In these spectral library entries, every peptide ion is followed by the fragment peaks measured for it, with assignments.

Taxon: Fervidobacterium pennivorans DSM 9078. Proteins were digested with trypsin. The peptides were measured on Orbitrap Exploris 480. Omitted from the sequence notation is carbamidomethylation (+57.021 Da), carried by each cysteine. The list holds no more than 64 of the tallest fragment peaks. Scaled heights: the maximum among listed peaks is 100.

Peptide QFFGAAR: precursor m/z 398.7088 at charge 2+
120.0652 / 4
120.0808 / 100 [imm(F)]
120.0915 / 5
129.0661 / 5 [int. GA]
129.1021 / 59
130.0867 / 12
132.1015 / 4
134.0153 / 3
136.0757 / 67
138.6108 / 3
143.1182 / 24
146.0607 / 3
147.0444 / 5
147.1130 / 18
155.0821 / 6
158.0928 / 4 [y1-NH3]
171.1129 / 8
174.0545 / 5
175.1187 / 23 [y1]
178.0519 / 3
186.0913 / 4
192.1017 / 3
193.0970 / 4
197.1294 / 3
203.1175 / 3
204.1345 / 6
205.0970 / 3 [int. FG]
221.0921 / 4
226.5420 / 21
226.5737 / 7
229.1307 / 5 [y2-NH3]
230.1290 / 24
231.1117 / 20
235.0718 / 4
244.0914 / 4
246.1569 / 5 [y2]
248.1391 / 10 [a2]
252.6464 / 5
258.1234 / 11 [b2-H2O]
260.1979 / 4
265.1219 / 3
276.1355 / 5 [b2]
306.1097 / 4
307.0297 / 5
317.1948 / 6 [y3]
367.2063 / 5
374.2144 / 52 [y4]
389.7003 / 23 [p-H2O(2+)]
406.1755 / 4 [b3-NH3]
424.1913 / 4
430.2244 / 3
463.2018 / 3 [b4-NH3]
480.2715 / 3
485.3446 / 3
504.2706 / 4
521.2833 / 46 [y5]
521.3746 / 4
563.3232 / 5
567.3890 / 8
574.3760 / 4
627.3114 / 3
630.3939 / 4
631.3975 / 11
668.3491 / 9 [y6]
ID confidence: 0.99

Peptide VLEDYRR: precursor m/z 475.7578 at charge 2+
120.0809 / 5
129.0670 / 5
129.1026 / 100
130.0869 / 31
136.0761 / 56 [imm(Y)]
147.1132 / 62
158.0931 / 10 [y1-NH3]
175.1195 / 84 [y1]
185.1654 / 73 [a2]
187.1089 / 8
187.1443 / 8
197.1290 / 9
204.1358 / 7
213.0882 / 7
213.1605 / 23 [b2]
215.1398 / 29
219.1134 / 24
226.1189 / 6
226.5404 / 12
226.5717 / 7
242.1865 / 6
243.1354 / 6
245.1261 / 25
247.6462 / 87
260.1980 / 31
261.2008 / 33
267.1169 / 17
301.1881 / 29
305.1596 / 20 [y4(2+)]
310.2142 / 7
311.2168 / 12
338.1829 / 10
361.2189 / 26
362.2492 / 25
369.6810 / 11 [y5(2+)]
372.2307 / 8
426.2234 / 39 [y6(2+)]
443.2636 / 10
457.3265 / 18
458.2425 / 11
459.2128 / 13
467.2446 / 6 [p-NH3(2+)]
486.2041 / 8
494.2852 / 14 [y3]
592.2872 / 13 [y4-NH3]
609.3139 / 8 [y4]
621.2720 / 6
649.2644 / 6
678.3220 / 9
695.3483 / 5
703.3168 / 5
709.3593 / 8
720.3412 / 10 [y5-H2O]
721.3294 / 43 [y5-NH3]
727.4117 / 7
738.3554 / 17 [y5]
762.4176 / 5
776.3953 / 8 [b6]
786.3923 / 6
791.4138 / 5
794.4064 / 15
834.4142 / 28 [y6-NH3]
838.4099 / 8
851.4372 / 7 [y6]
ID confidence: 0.99

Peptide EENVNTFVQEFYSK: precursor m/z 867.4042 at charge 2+
120.0807 / 49 [imm(F)]
129.1022 / 56 [y1-H2O]
130.0861 / 13 [y1-NH3]
136.0755 / 46 [imm(Y)]
147.1125 / 25 [y1]
159.0916 / 15
169.0963 / 9
175.1188 / 9
185.1646 / 11
186.1235 / 44 [int. NV-CO]
195.0758 / 12
213.0868 / 17
214.1183 / 19 [int. NV]
216.0977 / 18 [int. NT]
216.1342 / 9 [y2-H2O]
219.1493 / 13 [int. FV-CO]
226.5476 / 32
231.0949 / 22 [a2]
234.1445 / 46 [y2]
241.0818 / 49 [b2-H2O]
244.0929 / 10 [int. EN]
247.1452 / 10 [int. FV]
249.1600 / 13
258.1084 / 13 [int. QE]
259.0915 / 41 [b2]
272.1755 / 12
277.1549 / 16
327.1293 / 10
351.2045 / 14
355.1242 / 100 [b3-H2O]
373.1352 / 55 [b3]
397.2087 / 35 [y3]
405.1743 / 13 [int. QEF]
409.1746 / 12
426.1977 / 31
427.1870 / 10
444.2097 / 15 [a4]
454.1937 / 17 [b4-H2O]
462.2342 / 17 [int. VNTF]
472.2061 / 14 [b4]
479.2627 / 13
504.2471 / 10 [int. FVQE]
521.2734 / 15
544.2769 / 38 [y4]
592.3500 / 17
651.2738 / 10
652.2585 / 11
655.3071 / 10 [y5-H2O]
673.3192 / 30 [y5]
684.3376 / 11
757.3955 / 11
784.3514 / 21 [y6-NH3]
801.3770 / 43 [y6]
803.4029 / 16
849.3802 / 12
900.4448 / 48 [y7]
934.4645 / 11
1047.5126 / 41 [y8]
1148.5613 / 39 [y9]
1150.5485 / 10
1244.6039 / 15 [y10-H2O]
1245.5808 / 30 [y10-NH3]
1262.6040 / 71 [y10]
1361.6688 / 10 [y11]
ID confidence: 0.99

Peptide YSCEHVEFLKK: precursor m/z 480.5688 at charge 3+
120.0804 / 15 [imm(F)]
129.0657 / 3
129.1018 / 67 [y1-H2O]
130.0858 / 14 [y1-NH3]
136.0752 / 100 [imm(Y)]
141.1023 / 3
147.0442 / 3
147.1123 / 26 [y1]
159.1120 / 5
166.0854 / 3
169.0967 / 4
171.1131 / 3
173.0555 / 3
175.1185 / 5
177.1015 / 2
178.0858 / 3
185.1641 / 34
186.1231 / 3
187.1066 / 6
198.0865 / 2
201.1221 / 3
204.1332 / 5
213.1591 / 12
216.0972 / 21
223.1065 / 6 [a2]
226.5582 / 7
230.0760 / 4
231.1127 / 3
242.1858 / 3
244.1644 / 9
249.1587 / 5
258.1434 / 3
275.1706 / 3
275.2076 / 5 [y2]
276.1334 / 24
277.1163 / 25
278.1520 / 3
294.1440 / 15
297.1544 / 12
315.1686 / 3
346.2073 / 5
364.1491 / 7
381.1752 / 8
514.1675 / 4 [int. SCEH]
535.3621 / 3 [y4]
546.3181 / 5
559.3090 / 3
587.3414 / 4
595.3090 / 4 [y9(2+)]
613.2368 / 3
630.3400 / 5
633.3768 / 3
638.8188 / 12 [y10(2+)]
664.4003 / 4 [y5]
675.3668 / 4
701.4512 / 4
742.2836 / 4
746.3998 / 29
763.4634 / 3 [y6]
845.4719 / 4
889.3480 / 6
890.3347 / 3
900.5277 / 4 [y7]
1002.4268 / 5
ID confidence: 0.99

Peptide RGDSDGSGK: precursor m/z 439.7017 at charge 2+
129.1024 / 100 [y1-H2O]
130.0867 / 21 [y1-NH3]
136.0755 / 2
141.1024 / 2
147.1130 / 31 [y1]
157.1090 / 2
175.1191 / 3
186.1245 / 9 [y2-H2O]
187.1072 / 3 [y2-NH3]
195.0878 / 3
200.1392 / 3
204.1102 / 2
204.1345 / 26 [y2]
226.5372 / 5
226.5688 / 5
247.1461 / 2
248.1477 / 3
275.2072 / 4
276.1421 / 4
276.2109 / 5
291.1673 / 5 [y3]
292.1669 / 8
293.1695 / 16
303.2052 / 2
306.1324 / 2
310.1772 / 2
311.1800 / 4
312.1694 / 2
329.1611 / 11 [b3]
330.1752 / 3 [y4-H2O]
348.1883 / 18 [y4]
404.2314 / 2
407.7486 / 3
410.1769 / 2
416.1905 / 5 [b4]
421.2640 / 2
421.6914 / 7
430.6958 / 9 [p-H2O(2+)]
431.6926 / 3
434.2041 / 2
459.2303 / 5
487.2982 / 2
514.1927 / 6 [b5-NH3]
531.2166 / 33 [b5]
550.2484 / 3 [y6]
551.2990 / 2
560.2405 / 2 [a6]
571.2145 / 2 [b6-NH3]
588.2374 / 15 [b6]
615.3589 / 7
630.2487 / 3
645.2617 / 2
647.2757 / 14 [a7]
657.2589 / 4 [b7-H2O]
675.2687 / 14 [b7]
679.3568 / 5
687.2646 / 2
704.2920 / 12 [y8-H2O]
714.2807 / 3 [b8-H2O]
715.2733 / 3
722.2960 / 4 [y8]
732.2924 / 21 [b8]
749.3175 / 4
750.3049 / 11
ID confidence: 0.99